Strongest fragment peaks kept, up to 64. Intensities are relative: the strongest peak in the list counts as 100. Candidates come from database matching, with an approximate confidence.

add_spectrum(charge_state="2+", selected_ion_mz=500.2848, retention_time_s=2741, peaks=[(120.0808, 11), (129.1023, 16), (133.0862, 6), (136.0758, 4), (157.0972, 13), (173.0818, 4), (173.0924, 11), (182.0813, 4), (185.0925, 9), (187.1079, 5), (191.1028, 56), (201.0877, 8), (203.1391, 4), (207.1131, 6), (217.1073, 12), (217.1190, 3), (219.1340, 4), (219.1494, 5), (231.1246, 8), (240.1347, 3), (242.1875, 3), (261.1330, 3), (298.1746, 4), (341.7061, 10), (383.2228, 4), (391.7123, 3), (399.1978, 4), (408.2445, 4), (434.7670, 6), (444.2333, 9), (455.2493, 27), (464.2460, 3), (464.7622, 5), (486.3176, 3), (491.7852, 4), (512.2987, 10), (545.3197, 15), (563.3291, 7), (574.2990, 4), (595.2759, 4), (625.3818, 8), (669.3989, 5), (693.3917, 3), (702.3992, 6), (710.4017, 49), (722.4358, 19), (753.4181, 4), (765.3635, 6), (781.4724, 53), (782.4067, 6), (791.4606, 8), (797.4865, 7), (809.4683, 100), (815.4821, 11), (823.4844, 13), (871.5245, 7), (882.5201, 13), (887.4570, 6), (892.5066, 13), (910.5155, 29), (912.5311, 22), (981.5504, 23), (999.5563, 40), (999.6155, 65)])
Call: SPLKHFVTA - 0.99
Modifications: none
Elemental formula: C47H74N12O12
Calculated monoisotopic mass: 998.5549 Da
Mass error: +0.1 ppm
Cleavages seen: 8 of 8
Protein's organism: Homo sapiens
Order not fixed by the main ion series: none
Peak annotations:
* 120.0808 = imm F
* 157.0972 = a_2
* 173.0924 = y_2-H2O
* 185.0925 = b_2
* 191.1028 = y_2
* 242.1875 = internal-LK
* 298.1746 = b_3
* 408.2445 = y_7++
* 512.2987 = internal-KHFV
* 545.3197 = b_5-H2O
* 563.3291 = b_5
* 574.2990 = y_5
* 702.3992 = y_6
* 710.4017 = b_6
* 722.4358 = internal-PLKHFV
* 781.4724 = a_7
* 791.4606 = b_7-H2O
* 809.4683 = b_7
* 815.4821 = y_7
* 882.5201 = a_8
* 892.5066 = b_8-H2O
* 910.5155 = b_8
* 912.5311 = y_8

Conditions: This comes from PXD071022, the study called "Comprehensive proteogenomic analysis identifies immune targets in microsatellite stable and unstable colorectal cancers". The sample was prepared from Homo sapiens. HLA class I immunopeptidomics of primary colorectal tumours was combined with matched RNA-seq. The aim was to find tumour-associated and aberrantly expressed tumour-specific antigens, and to test whether microsatellite-stable tumours are antigen poor compared with microsatellite-unstable ones. Each tumour gave one immunoprecipitation, injected twice. Sample details: material: primary tumor tissue (large intestine); clinical group: mucinous adenocarcinoma; extract: HLA class I peptides (W6/32 immunoprecipitation). Peptides analyzed as is, no protease digest. Data were collected on Orbitrap Ascend.